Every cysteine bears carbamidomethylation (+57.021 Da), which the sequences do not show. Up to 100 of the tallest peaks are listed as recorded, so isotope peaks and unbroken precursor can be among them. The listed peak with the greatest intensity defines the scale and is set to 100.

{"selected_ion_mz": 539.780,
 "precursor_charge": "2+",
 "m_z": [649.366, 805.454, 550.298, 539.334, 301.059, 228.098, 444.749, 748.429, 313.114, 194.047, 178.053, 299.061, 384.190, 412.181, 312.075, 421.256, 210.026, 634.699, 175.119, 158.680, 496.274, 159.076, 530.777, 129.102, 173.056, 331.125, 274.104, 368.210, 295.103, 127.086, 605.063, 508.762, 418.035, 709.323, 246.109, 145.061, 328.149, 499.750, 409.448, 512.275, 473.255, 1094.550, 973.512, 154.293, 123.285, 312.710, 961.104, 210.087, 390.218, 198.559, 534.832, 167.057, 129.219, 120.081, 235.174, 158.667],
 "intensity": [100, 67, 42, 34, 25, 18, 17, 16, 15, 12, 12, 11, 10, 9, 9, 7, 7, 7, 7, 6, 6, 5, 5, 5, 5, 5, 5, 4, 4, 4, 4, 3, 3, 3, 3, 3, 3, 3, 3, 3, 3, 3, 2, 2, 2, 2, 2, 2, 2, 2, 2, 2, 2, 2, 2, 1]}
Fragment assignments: 175.119 (y1), 421.256 (y3), 550.298 (y4), 649.366 (y5), 748.429 (y6), 805.454 (y7), 173.056 (b2), 274.104 (b3), 331.125 (b4), 444.749 (y8-H2O++), 313.114 (b4-H2O), 412.181 (b5-H2O), 145.061 (a2), 246.109 (a3), 530.777 (parent-H2O++), 159.076 (internal GT), 120.081 (Imm-F)
Best match: DGTGVVEFVR
Probability: 0.99
Also possible: none
Elemental formula: C47H75N13O16; Monoisotopic mass: 1077.5455 Da; Share of listed intensity explained: 57%; Backbone bonds with an ion: 7 of 9; Taxon: Homo sapiens

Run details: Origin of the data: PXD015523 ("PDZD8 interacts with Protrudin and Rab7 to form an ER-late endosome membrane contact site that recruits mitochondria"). Origin (species): Homo sapiens. Experimental condition: strain: HCT116; material: cells; treatment: DSP crosslinking; extract: immunoprecipitation, on-bead tryptic digest. Peptides were generated by digestion with trypsin. The experiment used Q Exactive Plus as its mass spectrometer. Fragments with a clear isotope pattern were recalculated as singly charged ions.